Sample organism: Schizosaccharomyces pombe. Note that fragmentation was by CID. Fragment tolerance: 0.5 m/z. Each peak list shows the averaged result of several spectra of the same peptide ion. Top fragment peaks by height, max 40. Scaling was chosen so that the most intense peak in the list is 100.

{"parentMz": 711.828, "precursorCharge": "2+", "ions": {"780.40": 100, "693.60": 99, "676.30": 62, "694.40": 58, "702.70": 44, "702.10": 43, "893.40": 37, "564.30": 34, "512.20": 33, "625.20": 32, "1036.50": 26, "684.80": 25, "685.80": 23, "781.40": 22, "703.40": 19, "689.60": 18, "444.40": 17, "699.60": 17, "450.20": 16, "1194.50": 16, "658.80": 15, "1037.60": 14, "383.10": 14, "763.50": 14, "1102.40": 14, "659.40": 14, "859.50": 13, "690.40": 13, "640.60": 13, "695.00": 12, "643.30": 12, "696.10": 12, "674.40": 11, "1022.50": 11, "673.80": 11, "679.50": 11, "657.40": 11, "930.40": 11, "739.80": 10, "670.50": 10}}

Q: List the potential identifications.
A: {"EVGDELSENFQR": 0.99}

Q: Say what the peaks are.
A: 383.10 [b4-H2O], 450.20 [y3], 512.20 [b5-H2O or y8++], 564.30 [y4], 625.20 [b6-H2O], 643.30 [b6], 676.30 [y5-NH3], 702.70 [precursor-H2O++], 780.40 [y6], 781.40 [y6 isotope], 859.50 [b8], 893.40 [y7], 1022.50 [y8], 1102.40 [b10-H2O], 1194.50 [y10]

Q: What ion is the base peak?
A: The identity of the m/z 780.40 peak is y6: the last 6 residues (SENFQR), charge 1+.

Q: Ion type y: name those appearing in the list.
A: y3, y4, y6, y7, y8 and y10.

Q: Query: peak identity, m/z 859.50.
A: It is b8 at m/z 859.50: the first 8 residues (EVGDELSE), charge 1+.

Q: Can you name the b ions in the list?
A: b6 and b8.